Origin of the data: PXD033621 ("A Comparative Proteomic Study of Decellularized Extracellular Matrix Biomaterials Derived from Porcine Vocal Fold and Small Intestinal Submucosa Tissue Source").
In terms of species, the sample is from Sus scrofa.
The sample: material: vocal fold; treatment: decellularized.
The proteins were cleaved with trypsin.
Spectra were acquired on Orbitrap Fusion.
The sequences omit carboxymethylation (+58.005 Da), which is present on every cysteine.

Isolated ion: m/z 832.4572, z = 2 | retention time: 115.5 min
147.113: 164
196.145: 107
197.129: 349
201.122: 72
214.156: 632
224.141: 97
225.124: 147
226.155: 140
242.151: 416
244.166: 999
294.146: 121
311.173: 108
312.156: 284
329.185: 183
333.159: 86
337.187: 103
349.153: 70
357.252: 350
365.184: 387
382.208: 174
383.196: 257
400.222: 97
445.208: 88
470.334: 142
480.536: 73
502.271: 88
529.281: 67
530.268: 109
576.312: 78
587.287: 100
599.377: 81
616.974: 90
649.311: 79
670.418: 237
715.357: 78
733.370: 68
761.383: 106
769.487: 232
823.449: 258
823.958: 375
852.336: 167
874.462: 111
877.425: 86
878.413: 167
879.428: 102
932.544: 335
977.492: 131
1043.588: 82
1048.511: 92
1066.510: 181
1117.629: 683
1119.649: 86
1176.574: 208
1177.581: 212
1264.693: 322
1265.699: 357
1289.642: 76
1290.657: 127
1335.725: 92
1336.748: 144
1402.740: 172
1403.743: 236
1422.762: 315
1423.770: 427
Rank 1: QLSAFGQYVAEILPK
Conf.: 0.99
PTMs: none
Chemical formula: C78H122N18O22
Calculated monoisotopic mass: 1662.8981 Da
Precursor mass error: +1.0 ppm
Explained intensity: 79%
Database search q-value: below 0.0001
Precursor neutral mass: 1662.900 Da
Residues the ladder does not order: Q1-L2, G6-Q7
Peak labels: {"y(1)": 147.113, "y(2)": 244.166, "y(3)": 357.252, "y(4)": 470.334, "y(5)": 599.377, "y(6)": 670.418, "y(7)": 769.487, "y(8)": 932.544, "y(10)": 1117.629, "y(11)": 1264.693, "y(12)": 1335.725, "y(13)": 1422.762, "b(2)": 242.151, "b(3)": 329.185, "b(4)": 400.222, "y(2)-H2O": 226.155, "y(9)-NH3": 1043.588, "b(2)-H2O": 224.141, "b(2)-NH3": 225.124, "b(3)-H2O": 311.173, "b(3)-NH3": 312.156, "b(4)-H2O": 382.208, "b(4)-NH3": 383.196, "b(5)-H2O": 529.281, "b(5)-NH3": 530.268, "b(6)-NH3": 587.287, "b(8)-H2O": 877.425, "b(8)-NH3": 878.413, "b(9)-NH3": 977.492, "b(10)-NH3": 1048.511, "b(11)-H2O": 1176.574, "b(12)-H2O": 1289.642, "b(12)-NH3": 1290.657, "b(13)-H2O": 1402.740, "b(13)-NH3": 1403.743, "a(2)": 214.156, "precursor-H2O++": 823.449, "precursor-NH3++": 823.958, "LS internal": 201.122, "FGQ internal": 333.159, "GQY internal": 349.153, "b(11)-H2O M+1": 1177.581, "y(11) M+1": 1265.699, "y(13) M+1": 1423.770}